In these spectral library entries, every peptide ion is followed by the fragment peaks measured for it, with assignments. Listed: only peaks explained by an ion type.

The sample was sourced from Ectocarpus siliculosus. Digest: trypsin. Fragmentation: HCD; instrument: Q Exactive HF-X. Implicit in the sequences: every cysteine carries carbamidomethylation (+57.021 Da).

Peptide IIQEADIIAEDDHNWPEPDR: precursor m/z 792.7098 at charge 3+
175.119 ... 34.6 (y1)
199.181 ... 100.0 (a2)
227.176 ... 25.7 (b2)
230.114 ... 12.6 (internal QE-CO)
242.150 ... 17.1 (internal IQ)
258.109 ... 23.6 (internal QE)
300.156 ... 8.4 (internal ADI)
316.114 ... 9.4 (internal EAD)
329.145 ... 7.9 (internal QEA)
355.234 ... 15.2 (b3)
369.188 ... 7.9 (y3-H2O)
387.199 ... 37.8 (y3)
429.201 ... 13.6 (internal EADI)
444.171 ... 12.6 (internal QEAD)
613.295 ... 74.1 (y5)
653.308 ... 8.7 (b6-NH3)
670.336 ... 8.4 (b6)
705.291 ... 8.6 (y11²⁺)
740.808 ... 39.1 (y12²⁺)
797.351 ... 39.3 (y13²⁺)
799.373 ... 27.0 (y6)
853.891 ... 17.3 (y14²⁺)
854.396 ... 19.9 (y14²⁺ iso1)
911.406 ... 19.4 (y15²⁺)
913.417 ... 22.0 (y7)
946.928 ... 26.6 (y16²⁺)
1002.436 ... 9.0 (y17-H2O²⁺)
1011.443 ... 23.6 (y17²⁺)
1034.989 ... 12.7 (b18-H2O²⁺)
1050.473 ... 36.9 (y8)
1066.469 ... 13.0 (y18-H2O²⁺)
1066.967 ... 40.2 (y18-NH3²⁺)
1075.471 ... 20.4 (y18²⁺)
1165.506 ... 14.5 (y9)
1280.534 ... 19.2 (y10)
1409.577 ... 20.4 (y11)
1480.608 ... 43.6 (y12)
1593.701 ... 21.0 (y13)
Conf.: 99%

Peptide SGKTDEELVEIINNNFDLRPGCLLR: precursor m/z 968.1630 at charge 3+
273.155 ... 29.8 (b3)
374.203 ... 34.5 (b4)
489.231 ... 30.6 (b5)
492.791 ... 56.4 (y8²⁺)
618.274 ... 23.6 (b6)
715.387 ... 14.5 (y6)
747.316 ... 24.6 (b7)
794.902 ... 25.5 (y13²⁺)
851.448 ... 37.8 (y14²⁺)
860.393 ... 33.1 (b8)
907.988 ... 39.9 (y15²⁺)
920.140 ... 23.5 (y23³⁺)
959.474 ... 37.1 (b9)
962.162 ... 29.2 (parent-H2O³⁺)
962.488 ... 63.3 (parent-NH3³⁺)
972.510 ... 87.9 (y16²⁺)
984.574 ... 35.5 (y8)
1022.043 ... 82.9 (y17²⁺)
1078.590 ... 59.8 (y18²⁺)
1143.108 ... 48.4 (y19²⁺)
1207.641 ... 41.7 (y20²⁺)
1265.148 ... 62.7 (y21²⁺)
1306.659 ... 20.2 (y22-H2O²⁺)
1315.667 ... 100.0 (y22²⁺)
Conf.: 99%

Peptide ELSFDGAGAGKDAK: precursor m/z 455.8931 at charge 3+
120.081 ... 100.0 (F immonium)
129.102 ... 71.9 (y1-H2O)
130.086 ... 21.4 (y1-NH3)
147.113 ... 33.4 (y1)
186.088 ... 9.7 (internal GAG)
200.140 ... 24.1 (y2-H2O)
201.123 ... 12.0 (y2-NH3)
215.139 ... 77.3 (a2)
218.150 ... 58.1 (y2)
225.124 ... 14.9 (b2-H2O)
243.134 ... 11.0 (b2)
286.651 ... 11.4 (y6-NH3²⁺)
387.708 ... 23.4 (y9²⁺)
445.222 ... 42.5 (y10²⁺)
518.292 ... 17.7 (y5)
518.755 ... 10.1 (y11²⁺)
519.255 ... 10.1 (y11²⁺ iso1)
562.274 ... 16.0 (y12²⁺)
646.356 ... 27.8 (y7)
717.390 ... 11.3 (y8)
774.404 ... 23.9 (y9)
889.436 ... 22.5 (y10)
Conf.: 99%

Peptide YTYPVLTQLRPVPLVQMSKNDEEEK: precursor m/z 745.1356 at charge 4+
237.123 ... 53.3 (a2)
247.108 ... 40.1 (b2-H2O)
258.145 ... 9.7 (y2-H2O)
265.119 ... 35.6 (b2)
276.156 ... 14.6 (y2)
410.172 ... 20.4 (b3-H2O)
638.343 ... 20.1 (y22⁴⁺)
638.596 ... 26.4 (y22⁴⁺ iso1)
725.345 ... 9.8 (y12²⁺)
763.302 ... 12.9 (y6)
773.872 ... 10.2 (y13²⁺)
774.376 ... 12.7 (y13²⁺ iso1)
785.422 ... 26.8 (y20³⁺)
818.446 ... 28.2 (y21³⁺)
850.796 ... 100.0 (y22³⁺)
891.410 ... 12.4 (y7)
905.159 ... 21.9 (y23³⁺)
1109.478 ... 26.8 (y9)
1121.092 ... 19.3 (y19²⁺)
1177.632 ... 22.6 (y20²⁺)
1237.533 ... 15.3 (y10)
1275.661 ... 9.5 (y22²⁺)
Conf.: 99%